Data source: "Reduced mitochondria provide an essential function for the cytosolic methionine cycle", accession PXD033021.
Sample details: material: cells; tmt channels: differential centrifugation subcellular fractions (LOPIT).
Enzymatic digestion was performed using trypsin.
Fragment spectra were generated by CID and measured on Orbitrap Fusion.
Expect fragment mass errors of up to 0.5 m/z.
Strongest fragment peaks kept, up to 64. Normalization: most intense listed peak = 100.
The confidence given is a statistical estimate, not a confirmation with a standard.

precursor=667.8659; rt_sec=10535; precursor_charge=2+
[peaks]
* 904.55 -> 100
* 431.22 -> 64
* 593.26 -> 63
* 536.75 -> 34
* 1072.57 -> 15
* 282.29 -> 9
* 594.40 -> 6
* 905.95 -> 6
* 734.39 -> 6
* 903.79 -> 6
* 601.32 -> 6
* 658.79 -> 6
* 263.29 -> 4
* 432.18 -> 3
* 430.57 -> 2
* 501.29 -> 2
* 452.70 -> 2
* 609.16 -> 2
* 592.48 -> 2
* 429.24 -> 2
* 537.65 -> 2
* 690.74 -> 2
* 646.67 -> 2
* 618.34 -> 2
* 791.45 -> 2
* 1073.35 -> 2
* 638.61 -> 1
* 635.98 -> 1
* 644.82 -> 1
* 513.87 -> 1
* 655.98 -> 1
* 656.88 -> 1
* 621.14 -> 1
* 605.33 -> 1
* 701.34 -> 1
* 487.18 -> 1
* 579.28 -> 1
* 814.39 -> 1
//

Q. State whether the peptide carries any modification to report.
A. Yes, this peptide carries a TMT 6/10/11-plex tag on the N-terminus.

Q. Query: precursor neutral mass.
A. Neutral mass: 1333.717 Da; formula: (m/z − 1.00728) × 2.

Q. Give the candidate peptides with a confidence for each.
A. (tmt)-FEDIGLPALM
Confidence: almost certain

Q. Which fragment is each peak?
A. 263.29 = y2, 431.22 = y4, 601.32 = y6, 734.39 = b4, 791.45 = b5, 904.55 = b6, 1072.57 = b8, 593.26 = a3, 658.79 = prec-H2O 2+, 432.18 = y4 isotope

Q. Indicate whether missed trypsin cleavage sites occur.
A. The peptide contains none.